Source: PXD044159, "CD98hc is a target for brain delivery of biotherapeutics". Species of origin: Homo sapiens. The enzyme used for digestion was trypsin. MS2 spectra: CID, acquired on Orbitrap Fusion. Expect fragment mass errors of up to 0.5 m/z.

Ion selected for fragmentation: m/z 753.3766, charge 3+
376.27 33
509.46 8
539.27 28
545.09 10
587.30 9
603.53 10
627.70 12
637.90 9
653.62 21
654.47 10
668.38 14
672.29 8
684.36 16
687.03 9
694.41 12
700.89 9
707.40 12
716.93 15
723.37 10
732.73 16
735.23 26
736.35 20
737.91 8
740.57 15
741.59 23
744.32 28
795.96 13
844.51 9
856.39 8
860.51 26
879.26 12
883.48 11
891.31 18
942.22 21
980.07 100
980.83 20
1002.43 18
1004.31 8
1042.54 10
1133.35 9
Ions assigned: y1 376.27 | y2 539.27 | b5 545.09 | y8²⁺ 627.70 | y3 668.38 | y9²⁺ 684.36 | b14²⁺ 795.96 | b15²⁺ 860.51 | b8 891.31 | b16²⁺ 942.22 | b9 1004.31 | b10 1133.35
Leading candidate: TSEQVC(cam)SVLESLEQEYK(tmt) [confident, 99%]
Modified residues: carbamidomethylation on C6 and a TMT 6/10/11-plex tag on K17 | Calculated monoisotopic mass: 2257.0987 Da | Cleavages seen: 7 of 16 | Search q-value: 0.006 | Taxon: Homo sapiens | Neutral mass: 2257.108 Da | Order not shown by the fragments: T1-V5, C6-V8, S11-Q14